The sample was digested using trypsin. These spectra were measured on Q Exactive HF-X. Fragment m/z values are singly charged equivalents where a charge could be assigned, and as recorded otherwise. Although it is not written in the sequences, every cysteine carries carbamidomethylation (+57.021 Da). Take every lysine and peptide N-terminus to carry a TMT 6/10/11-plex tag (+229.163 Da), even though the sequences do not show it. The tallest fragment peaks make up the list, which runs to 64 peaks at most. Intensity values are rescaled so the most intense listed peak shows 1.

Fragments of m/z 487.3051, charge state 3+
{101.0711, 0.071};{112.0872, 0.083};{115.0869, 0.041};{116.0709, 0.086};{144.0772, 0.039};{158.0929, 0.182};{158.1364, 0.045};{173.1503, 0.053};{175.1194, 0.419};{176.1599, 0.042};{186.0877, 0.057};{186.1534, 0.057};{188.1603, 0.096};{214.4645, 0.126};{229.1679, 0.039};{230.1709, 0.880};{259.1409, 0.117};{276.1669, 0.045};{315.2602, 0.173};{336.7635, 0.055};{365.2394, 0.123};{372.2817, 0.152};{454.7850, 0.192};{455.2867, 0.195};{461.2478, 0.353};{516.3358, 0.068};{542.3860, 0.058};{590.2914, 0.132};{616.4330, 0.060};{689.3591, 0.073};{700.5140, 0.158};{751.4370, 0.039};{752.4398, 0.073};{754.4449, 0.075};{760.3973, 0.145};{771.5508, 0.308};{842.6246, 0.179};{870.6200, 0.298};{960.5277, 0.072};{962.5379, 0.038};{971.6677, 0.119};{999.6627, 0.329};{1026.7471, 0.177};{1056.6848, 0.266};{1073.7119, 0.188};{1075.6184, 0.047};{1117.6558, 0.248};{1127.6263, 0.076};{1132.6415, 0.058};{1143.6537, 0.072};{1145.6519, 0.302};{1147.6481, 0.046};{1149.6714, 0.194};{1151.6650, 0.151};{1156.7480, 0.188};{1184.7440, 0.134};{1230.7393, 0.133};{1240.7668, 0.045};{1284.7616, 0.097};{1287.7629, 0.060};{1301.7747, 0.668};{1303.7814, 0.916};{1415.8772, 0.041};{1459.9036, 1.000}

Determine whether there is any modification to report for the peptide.
Modifications to report: none.

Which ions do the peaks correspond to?
101.0711 is immonium Q | 112.0872 is immonium R-17 | 158.0929 is y1-17 | 175.1194 is y1 | 230.1709 is tag ion | 259.1409 is y2-17 | 276.1669 is y2 | 315.2602 is a1 | 461.2478 is y4 | 590.2914 is y5 | 689.3591 is y6 | 700.5140 is b2 | 760.3973 is y7 | 771.5508 is b3 | 842.6246 is a4 | 870.6200 is b4 | 971.6677 is a5 | 999.6627 is b5 | 1056.6848 is b6 | 1117.6558 is y8 | 1156.7480 is a7 | 1184.7440 is b7 | 1459.9036 is parent

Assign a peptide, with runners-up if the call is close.
#1 IKAVEGQTR (confidence 99%)

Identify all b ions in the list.
b2, b3, b4, b5, b6 and b7.

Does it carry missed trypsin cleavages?
1, C-terminal to K2.

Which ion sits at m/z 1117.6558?
Ion: y8. m/z: 1117.6558. Corresponds to the last 8 residues (KAVEGQTR), charge 1+.

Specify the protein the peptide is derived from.
Na(+)/H(+) exchange regulatory cofactor NHE-RF2 (NHERF2, Q15599), residues 76 to 84.